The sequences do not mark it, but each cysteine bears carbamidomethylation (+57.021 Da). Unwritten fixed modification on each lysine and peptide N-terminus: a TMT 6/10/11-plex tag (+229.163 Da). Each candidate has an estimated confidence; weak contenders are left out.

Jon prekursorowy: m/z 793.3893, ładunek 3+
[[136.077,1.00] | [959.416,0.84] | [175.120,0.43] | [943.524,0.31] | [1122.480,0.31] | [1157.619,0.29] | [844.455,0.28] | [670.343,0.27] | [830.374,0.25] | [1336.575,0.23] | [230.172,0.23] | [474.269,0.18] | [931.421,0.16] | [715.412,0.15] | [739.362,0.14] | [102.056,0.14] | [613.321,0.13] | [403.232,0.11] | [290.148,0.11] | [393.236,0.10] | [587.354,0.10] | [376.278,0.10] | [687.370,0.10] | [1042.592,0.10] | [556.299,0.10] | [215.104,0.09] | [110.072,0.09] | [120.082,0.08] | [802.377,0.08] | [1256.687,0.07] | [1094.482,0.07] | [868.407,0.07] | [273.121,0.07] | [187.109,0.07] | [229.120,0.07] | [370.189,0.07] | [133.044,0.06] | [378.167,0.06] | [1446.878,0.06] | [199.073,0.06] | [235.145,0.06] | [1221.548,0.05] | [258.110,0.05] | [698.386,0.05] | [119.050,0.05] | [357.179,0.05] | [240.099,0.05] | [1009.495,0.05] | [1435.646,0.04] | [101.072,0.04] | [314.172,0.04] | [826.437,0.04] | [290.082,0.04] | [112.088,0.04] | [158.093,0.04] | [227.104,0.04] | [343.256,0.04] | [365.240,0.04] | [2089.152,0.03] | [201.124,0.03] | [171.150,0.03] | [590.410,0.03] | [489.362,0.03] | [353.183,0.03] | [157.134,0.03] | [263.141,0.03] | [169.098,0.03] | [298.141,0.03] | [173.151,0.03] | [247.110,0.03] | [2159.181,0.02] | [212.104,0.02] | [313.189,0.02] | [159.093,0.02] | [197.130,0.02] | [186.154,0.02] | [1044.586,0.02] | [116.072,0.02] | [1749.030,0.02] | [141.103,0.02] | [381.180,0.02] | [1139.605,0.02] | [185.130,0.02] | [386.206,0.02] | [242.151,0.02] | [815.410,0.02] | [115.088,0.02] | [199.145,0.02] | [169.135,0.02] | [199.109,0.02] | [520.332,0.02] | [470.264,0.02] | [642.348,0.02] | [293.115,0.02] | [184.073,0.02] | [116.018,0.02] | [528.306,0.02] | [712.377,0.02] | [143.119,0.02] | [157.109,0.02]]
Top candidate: YYGGCEYVDVVEQLAIDR 0.99
PTMs: only the fixed ones | Formula: C103[13C]4H161N24[15N]O34S | Monoisotopic mass: 2377.1463 Da | Precursor mass error: -0.1 ppm | Intensity explained: 82% | Cleavages seen: 17 of 17 | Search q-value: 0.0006 | Protein match: Serine hydroxymethyltransferase (glyA, Q0K7W0) | Protein's organism: Cupriavidus necator | Observed mass: 2377.146 Da | Order not fixed by the main ion series: none
Peak annotations: Q immonium = 101.072 | E immonium = 102.056 | R-NH3 immonium = 112.088 | C(cam) immonium = 133.044 | Y immonium = 136.077 | y1-H2O = 157.109 | internal-LA-CO = 157.134 | y1-NH3 = 158.093 | internal-VV-CO = 171.150 | y1 = 175.120 | internal-LA = 185.130 | internal-VD-CO = 187.109 | internal-VV = 199.145 | internal-VE-CO = 201.124 | internal-VD = 215.104 | internal-VE = 229.120 | tag ion = 230.172 | internal-YV-CO = 235.145 | internal-EQ-H2O = 240.099 | internal-QL = 242.151 | internal-EQ = 258.110 | internal-YV = 263.141 | y2-NH3 = 273.121 | internal-CE = 290.082 | y2 = 290.148 | internal-EY = 293.115 | internal-QLA = 313.189 | internal-VDV = 314.172 | internal-VEQ = 357.179 | a1 = 365.240 | internal-YVD = 378.167 | y3-NH3 = 386.206 | b1 = 393.236 | y3 = 403.232 | internal-VEQL = 470.264 | y4 = 474.269 | a2 = 528.306 | b2 = 556.299 | y5 = 587.354 | b3 = 613.321 | a4 = 642.348 | b4 = 670.343 | y6-NH3 = 698.386 | y6 = 715.412 | a5 = 802.377 | b5 = 830.374 | y7 = 844.455 | a6 = 931.421 | y8 = 943.524 | b6 = 959.416 | y9 = 1042.592 | a7 = 1094.482 | b7 = 1122.480 | y10-H2O = 1139.605 | y10 = 1157.619 | b8 = 1221.548 | y11 = 1256.687 | b9 = 1336.575 | b10 = 1435.646

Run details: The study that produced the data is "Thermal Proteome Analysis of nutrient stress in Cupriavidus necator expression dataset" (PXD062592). The biological material was derived from Cupriavidus necator H16. Recorded for this sample: strain: H16; material: cells. Protein digestion was performed with trypsin. Run on Q Exactive. Fragments with a clear isotope pattern were recalculated as singly charged ions.